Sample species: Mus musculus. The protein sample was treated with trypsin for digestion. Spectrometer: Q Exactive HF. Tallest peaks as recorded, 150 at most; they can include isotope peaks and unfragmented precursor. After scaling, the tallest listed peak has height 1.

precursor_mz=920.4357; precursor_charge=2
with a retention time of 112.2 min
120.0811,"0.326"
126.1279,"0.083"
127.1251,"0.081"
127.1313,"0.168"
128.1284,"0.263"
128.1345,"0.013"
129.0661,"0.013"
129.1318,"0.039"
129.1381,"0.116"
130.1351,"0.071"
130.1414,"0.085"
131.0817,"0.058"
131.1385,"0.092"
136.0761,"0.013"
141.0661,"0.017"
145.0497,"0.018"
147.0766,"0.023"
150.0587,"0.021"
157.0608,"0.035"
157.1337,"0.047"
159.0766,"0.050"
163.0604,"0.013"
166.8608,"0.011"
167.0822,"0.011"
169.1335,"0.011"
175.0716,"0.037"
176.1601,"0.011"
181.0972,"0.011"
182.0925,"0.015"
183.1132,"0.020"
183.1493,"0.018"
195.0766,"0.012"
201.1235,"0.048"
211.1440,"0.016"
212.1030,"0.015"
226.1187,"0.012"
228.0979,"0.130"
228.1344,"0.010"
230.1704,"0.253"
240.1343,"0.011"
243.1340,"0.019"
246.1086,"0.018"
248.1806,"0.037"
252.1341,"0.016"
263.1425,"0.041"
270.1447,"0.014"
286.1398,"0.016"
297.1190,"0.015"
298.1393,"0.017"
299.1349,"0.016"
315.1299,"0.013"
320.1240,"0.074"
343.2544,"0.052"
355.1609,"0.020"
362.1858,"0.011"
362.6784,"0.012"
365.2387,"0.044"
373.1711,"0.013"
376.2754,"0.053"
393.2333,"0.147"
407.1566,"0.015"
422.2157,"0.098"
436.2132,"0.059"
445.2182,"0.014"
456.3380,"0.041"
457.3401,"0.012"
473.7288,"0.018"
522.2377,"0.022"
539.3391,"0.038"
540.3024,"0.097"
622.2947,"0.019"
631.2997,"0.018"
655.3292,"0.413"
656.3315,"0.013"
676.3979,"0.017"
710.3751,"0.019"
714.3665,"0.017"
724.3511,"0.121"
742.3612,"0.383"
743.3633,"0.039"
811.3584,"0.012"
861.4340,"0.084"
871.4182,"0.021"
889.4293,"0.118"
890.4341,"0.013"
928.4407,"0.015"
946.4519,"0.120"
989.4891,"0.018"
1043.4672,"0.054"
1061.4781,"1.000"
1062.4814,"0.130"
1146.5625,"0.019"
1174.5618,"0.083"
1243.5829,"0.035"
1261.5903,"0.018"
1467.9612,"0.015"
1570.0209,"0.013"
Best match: [TMT6plex]-YFDSFGDLSSASAIM
Assignment confidence: high
Alternative assignments: nothing close
Modified residues: a TMT 6/10/11-plex tag on the N-terminus
Chemical formula: C80[13C]4H123N16[15N]O27S
Explained intensity: 84%
Bond coverage: 11 of 14
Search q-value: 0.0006
Precursor neutral mass: 1838.857 Da
Specificity: one end was not made by the enzyme
Peak annotations: Imm-F at 120.08 | reporter ion at 126.13 | reporter ion at 127.13 | reporter ion at 127.13 | reporter ion at 128.13 | reporter ion at 128.13 | reporter ion at 129.13 | reporter ion at 129.14 | reporter ion at 130.14 | reporter ion at 130.14 | internal SA-CO at 131.08 | reporter ion at 131.14 | Imm-Y at 136.08 | internal SA-H2O at 141.07 | internal SS-CO at 147.08 | y1 at 150.06 | internal SS-H2O at 157.06 | internal SA at 159.08 | internal SS at 175.07 | internal LS-H2O at 183.11 | internal LS at 201.12 | internal SSA-H2O at 228.10 | tag ion at 230.17 | internal SSA at 246.11 | y2 at 263.14 | internal GDL at 286.14 | internal FGD at 320.12 | a1 at 365.24 | internal GDLS at 373.17 | b1 at 393.23 | internal DSFG at 407.16 | b2 at 540.30 | b3 at 655.33 | b3 isotope at 656.33 | a4 at 714.37 | b4-H2O at 724.35 | b4 at 742.36 | b4 isotope at 743.36 | a5 at 861.43 | b5-H2O at 871.42 | b5 at 889.43 | b5 isotope at 890.43 | b6-H2O at 928.44 | b6 at 946.45 | b7-H2O at 1043.47 | b7 at 1061.48 | b7 isotope at 1062.48 | a8 at 1146.56 | b8 at 1174.56 | b9-H2O at 1243.58 | b9 at 1261.59